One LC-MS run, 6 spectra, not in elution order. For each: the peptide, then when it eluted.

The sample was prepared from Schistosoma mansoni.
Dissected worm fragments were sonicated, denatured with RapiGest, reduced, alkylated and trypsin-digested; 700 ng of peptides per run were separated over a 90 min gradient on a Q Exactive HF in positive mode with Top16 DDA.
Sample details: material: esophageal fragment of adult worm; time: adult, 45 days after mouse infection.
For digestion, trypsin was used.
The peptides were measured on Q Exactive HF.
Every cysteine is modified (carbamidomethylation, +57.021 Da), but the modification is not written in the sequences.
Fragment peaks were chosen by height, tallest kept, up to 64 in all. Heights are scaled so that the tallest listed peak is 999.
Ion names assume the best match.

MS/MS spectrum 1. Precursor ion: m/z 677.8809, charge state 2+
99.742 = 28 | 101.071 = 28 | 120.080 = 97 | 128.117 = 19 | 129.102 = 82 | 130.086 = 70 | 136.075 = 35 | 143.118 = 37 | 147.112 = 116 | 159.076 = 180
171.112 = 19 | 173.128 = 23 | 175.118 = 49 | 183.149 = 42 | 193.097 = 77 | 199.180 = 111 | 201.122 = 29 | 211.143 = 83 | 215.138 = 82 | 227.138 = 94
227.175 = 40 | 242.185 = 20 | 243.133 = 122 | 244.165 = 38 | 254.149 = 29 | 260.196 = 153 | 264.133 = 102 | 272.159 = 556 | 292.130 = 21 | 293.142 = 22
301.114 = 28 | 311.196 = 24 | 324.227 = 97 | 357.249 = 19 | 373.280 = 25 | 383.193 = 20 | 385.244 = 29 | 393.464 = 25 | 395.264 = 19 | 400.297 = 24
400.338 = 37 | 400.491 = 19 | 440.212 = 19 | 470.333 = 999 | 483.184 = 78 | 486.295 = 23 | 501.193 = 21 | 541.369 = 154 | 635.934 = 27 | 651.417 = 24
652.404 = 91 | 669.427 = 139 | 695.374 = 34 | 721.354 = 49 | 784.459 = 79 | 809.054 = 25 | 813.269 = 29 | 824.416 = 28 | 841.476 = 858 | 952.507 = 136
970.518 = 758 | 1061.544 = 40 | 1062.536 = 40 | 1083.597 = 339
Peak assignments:
147.112  y1
260.196  y2
373.280  y3
470.333  y4
541.369  y5
669.427  y6
784.459  y7
841.476  y8
970.518  y9
1083.597  y10
159.076  b2
272.159  b3
385.244  b4
129.102  y1-H2O
130.086  y1-NH3
242.185  y2-H2O
652.404  y6-NH3
952.507  y9-H2O
254.149  b3-H2O
244.165  a3
357.249  a4
143.118  internal GL-CO
171.112  internal GL
183.149  internal PL-CO
199.180  internal LL-CO
211.143  internal PL
215.138  internal LE-CO
227.175  internal LL
243.133  internal LE
301.114  internal GDQ
324.227  internal PLL
395.264  internal APLL
101.071  Imm-Q
Best match: TGLLEGDQAPLLK - high
Elution time: 55.4 minutes

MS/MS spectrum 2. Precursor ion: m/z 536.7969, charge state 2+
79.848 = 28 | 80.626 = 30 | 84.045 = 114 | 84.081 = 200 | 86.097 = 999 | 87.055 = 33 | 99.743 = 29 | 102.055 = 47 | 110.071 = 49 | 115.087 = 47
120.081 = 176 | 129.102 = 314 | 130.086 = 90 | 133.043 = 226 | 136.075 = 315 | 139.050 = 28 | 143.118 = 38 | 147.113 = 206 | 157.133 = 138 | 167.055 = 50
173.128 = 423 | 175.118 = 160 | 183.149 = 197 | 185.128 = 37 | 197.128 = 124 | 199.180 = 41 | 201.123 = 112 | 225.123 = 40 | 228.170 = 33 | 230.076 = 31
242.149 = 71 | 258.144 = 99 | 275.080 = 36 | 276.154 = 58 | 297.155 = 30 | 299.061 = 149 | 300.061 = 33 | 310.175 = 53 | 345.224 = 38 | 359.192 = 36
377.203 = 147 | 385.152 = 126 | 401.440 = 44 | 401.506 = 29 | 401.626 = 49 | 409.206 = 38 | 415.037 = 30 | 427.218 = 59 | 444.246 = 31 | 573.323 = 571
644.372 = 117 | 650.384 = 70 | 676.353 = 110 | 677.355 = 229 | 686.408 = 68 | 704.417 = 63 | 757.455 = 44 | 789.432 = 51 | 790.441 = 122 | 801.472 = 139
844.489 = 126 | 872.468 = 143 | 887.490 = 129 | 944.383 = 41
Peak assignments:
147.113  y1
573.323  y5
686.408  y6
872.468  y8
201.123  b2
258.144  b3
129.102  y1-H2O
130.086  y1-NH3
173.128  a2
427.218  internal IPDT
84.045  Imm-E-H2O
84.081  Imm-K-NH3
86.097  Imm-L/I
102.055  Imm-E
Best match: SLGEIPDTIK - high
Elution time: 46.4 minutes

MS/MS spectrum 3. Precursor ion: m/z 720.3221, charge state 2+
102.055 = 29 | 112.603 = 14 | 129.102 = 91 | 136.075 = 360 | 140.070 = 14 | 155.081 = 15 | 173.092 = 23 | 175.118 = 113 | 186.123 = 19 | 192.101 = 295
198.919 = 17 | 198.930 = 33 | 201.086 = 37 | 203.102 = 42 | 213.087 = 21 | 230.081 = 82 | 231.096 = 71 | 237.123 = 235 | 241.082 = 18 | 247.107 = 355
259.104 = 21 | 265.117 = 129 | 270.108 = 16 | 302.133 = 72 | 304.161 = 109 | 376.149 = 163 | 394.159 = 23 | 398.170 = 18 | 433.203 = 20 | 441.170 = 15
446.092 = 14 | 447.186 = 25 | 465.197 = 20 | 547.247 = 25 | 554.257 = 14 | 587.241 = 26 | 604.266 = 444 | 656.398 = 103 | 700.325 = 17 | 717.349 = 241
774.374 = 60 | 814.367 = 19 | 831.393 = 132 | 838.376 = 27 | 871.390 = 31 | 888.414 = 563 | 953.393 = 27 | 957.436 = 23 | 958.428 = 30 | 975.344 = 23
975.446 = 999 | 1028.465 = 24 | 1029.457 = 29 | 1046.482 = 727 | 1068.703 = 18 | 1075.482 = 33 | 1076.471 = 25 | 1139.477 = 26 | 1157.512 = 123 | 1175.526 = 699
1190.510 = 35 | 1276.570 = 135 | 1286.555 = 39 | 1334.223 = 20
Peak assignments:
175.118  y1
304.161  y2
433.203  y3
547.247  y4
604.266  y5
717.349  y6
831.393  y7
888.414  y8
975.446  y9
1046.482  y10
1175.526  y11
1276.570  y12
265.117  b2
394.159  b3
465.197  b4
587.241  y5-NH3
700.325  y6-NH3
814.367  y7-NH3
871.390  y8-NH3
957.436  y9-H2O
958.428  y9-NH3
1028.465  y10-H2O
1029.457  y10-NH3
1157.512  y11-H2O
247.107  b2-H2O
376.149  b3-H2O
447.186  b4-H2O
237.123  a2
173.092  internal EA-CO
201.086  internal EA
203.102  internal TE-CO
213.087  internal TE-H2O
231.096  internal TE
259.104  internal SGN
302.133  internal TEA
102.055  Imm-E
136.075  Imm-Y
Best match: YTEASGNLGNEER - high
Elution time: 27.0 minutes

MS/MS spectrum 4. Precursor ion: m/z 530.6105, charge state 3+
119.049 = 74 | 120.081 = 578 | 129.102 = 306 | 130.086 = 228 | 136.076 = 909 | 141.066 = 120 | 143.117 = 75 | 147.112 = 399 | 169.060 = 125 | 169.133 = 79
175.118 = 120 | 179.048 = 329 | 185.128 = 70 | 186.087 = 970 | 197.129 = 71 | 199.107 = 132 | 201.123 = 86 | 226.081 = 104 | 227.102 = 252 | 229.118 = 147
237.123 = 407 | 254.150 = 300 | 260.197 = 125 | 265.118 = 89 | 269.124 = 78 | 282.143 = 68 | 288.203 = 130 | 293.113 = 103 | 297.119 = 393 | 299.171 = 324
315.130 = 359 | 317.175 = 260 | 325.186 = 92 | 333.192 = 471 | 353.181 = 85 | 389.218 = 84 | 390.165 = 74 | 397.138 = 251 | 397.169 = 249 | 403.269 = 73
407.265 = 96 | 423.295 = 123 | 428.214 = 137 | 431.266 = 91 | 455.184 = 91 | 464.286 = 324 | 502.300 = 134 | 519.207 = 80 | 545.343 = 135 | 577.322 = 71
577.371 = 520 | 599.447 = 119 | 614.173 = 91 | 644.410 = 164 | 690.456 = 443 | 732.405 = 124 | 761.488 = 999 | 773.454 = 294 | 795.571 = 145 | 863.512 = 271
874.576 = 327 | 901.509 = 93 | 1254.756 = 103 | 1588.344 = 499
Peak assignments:
147.112  y1
333.192  y2
545.343  y4
644.410  y5
773.454  y6
315.130  b3
428.214  b4
129.102  y1-H2O
130.086  y1-NH3
226.081  b2-H2O
297.119  b3-H2O
390.165  internal PEY
519.207  internal PEYE
136.076  Imm-Y
Best match: ENAIPEYEVLVWK - high
Another precursor seems to contribute: ANIAILGFIK/2 at m/z 530.33, with b2 186.087, y2 260.197, b3 299.171, y3 407.265, y4 464.286, y5 577.371, y6 690.456, y7 761.488, y8 874.576
Elution time: 68.4 minutes

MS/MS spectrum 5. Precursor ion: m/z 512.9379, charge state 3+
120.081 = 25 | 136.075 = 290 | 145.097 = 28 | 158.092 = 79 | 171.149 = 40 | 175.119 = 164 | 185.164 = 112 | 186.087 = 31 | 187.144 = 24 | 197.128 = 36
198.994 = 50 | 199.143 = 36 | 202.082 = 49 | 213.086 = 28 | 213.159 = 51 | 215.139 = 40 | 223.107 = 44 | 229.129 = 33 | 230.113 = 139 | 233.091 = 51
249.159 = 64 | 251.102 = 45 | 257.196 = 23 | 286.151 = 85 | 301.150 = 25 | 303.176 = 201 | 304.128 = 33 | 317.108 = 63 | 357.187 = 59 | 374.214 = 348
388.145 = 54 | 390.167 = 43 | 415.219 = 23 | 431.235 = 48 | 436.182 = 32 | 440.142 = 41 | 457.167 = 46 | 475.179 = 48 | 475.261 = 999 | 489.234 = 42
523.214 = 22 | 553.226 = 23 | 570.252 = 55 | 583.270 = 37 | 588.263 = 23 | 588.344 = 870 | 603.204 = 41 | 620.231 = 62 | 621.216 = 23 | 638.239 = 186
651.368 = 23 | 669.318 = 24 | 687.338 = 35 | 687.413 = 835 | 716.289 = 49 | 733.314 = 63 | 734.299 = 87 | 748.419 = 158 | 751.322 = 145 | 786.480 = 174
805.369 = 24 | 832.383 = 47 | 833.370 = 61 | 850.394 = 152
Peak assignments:
175.119  y1
303.176  y3
374.214  y4
475.261  y5
588.344  y6
687.413  y7
786.480  y8
251.102  b2
436.182  b4
523.214  b5
638.239  b6
751.322  b7
850.394  b8
158.092  y1-NH3
229.129  y2-NH3
286.151  y3-NH3
357.187  y4-NH3
233.091  b2-H2O
304.128  b3-H2O
620.231  b6-H2O
621.216  b6-NH3
733.314  b7-H2O
734.299  b7-NH3
832.383  b8-H2O
833.370  b8-NH3
223.107  a2
171.149  internal VV-CO
185.164  internal IV-CO
186.087  internal AN
187.144  internal IT-CO
197.128  internal IT-H2O
199.143  internal VV
202.082  internal NS
213.159  internal IV
215.139  internal IT
230.113  internal TAG
301.150  internal TAGA
317.108  internal NSD
388.145  internal ANSD
415.219  internal SDIV
136.075  Imm-Y
Best match: YSANSDIVVITAGAR - high
Elution time: 49.9 minutes

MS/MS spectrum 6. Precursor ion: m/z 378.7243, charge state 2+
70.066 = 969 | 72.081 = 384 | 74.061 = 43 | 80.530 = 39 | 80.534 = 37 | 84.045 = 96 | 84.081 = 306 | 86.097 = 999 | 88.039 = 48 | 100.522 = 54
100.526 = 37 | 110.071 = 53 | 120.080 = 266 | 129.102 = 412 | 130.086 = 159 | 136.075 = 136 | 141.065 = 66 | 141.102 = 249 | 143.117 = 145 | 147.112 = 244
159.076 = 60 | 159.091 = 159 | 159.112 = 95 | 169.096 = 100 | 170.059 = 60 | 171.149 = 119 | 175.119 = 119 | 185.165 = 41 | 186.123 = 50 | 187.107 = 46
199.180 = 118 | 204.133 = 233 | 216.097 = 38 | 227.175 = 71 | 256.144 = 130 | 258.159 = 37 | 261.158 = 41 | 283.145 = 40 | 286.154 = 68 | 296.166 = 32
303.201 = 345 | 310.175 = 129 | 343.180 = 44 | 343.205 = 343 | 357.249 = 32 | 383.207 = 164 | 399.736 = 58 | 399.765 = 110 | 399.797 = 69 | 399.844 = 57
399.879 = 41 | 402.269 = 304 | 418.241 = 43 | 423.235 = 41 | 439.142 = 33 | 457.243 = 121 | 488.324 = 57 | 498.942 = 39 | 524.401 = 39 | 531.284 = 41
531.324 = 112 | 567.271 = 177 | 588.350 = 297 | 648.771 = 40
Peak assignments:
147.112  y1
204.133  y2
303.201  y3
402.269  y4
588.350  y5
343.205  y6++
169.096  b2
129.102  y1-H2O
130.086  y1-NH3
186.123  y2-H2O
187.107  y2-NH3
141.102  a2
258.159  internal WV-CO
286.154  internal WV
383.207  internal PWV
70.066  Imm-P
72.081  Imm-V
84.081  Imm-K-NH3
159.091  Imm-W
Best match: APWVVGK - high
Elution time: 37.0 minutes